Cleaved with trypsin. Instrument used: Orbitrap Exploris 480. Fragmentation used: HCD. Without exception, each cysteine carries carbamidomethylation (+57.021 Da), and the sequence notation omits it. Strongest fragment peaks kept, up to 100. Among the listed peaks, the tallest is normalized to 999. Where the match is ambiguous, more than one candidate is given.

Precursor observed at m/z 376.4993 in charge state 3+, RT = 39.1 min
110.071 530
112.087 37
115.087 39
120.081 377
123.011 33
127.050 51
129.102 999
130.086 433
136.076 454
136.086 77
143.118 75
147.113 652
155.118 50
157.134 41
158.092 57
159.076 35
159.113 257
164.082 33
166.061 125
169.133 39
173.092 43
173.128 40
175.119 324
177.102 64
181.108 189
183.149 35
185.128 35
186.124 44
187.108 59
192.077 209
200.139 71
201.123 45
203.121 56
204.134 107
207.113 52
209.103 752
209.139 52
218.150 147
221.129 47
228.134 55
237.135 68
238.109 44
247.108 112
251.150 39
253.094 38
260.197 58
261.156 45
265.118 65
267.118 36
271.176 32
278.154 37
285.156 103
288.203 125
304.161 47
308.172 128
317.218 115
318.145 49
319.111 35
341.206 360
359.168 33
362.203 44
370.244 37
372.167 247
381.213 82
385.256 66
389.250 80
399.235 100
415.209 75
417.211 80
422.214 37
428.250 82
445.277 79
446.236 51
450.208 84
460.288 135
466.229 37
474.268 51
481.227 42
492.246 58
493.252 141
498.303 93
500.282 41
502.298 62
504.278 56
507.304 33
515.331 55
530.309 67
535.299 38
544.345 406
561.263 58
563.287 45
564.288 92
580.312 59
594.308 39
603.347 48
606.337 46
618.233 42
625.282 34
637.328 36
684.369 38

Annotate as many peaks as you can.
147.11	y1
218.15	y2
381.21	y3
625.28	y5
209.10	b2
372.17	b3
618.23	b5
129.10	y1-H2O
130.09	y1-NH3
200.14	y2-H2O
201.12	y2-NH3
492.25	y4-H2O
181.11	a2
110.07	immonium H
136.08	immonium Y

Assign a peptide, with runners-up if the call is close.
AHYMDEYAK
Probability: 99%

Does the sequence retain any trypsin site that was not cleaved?
No missed cleavages.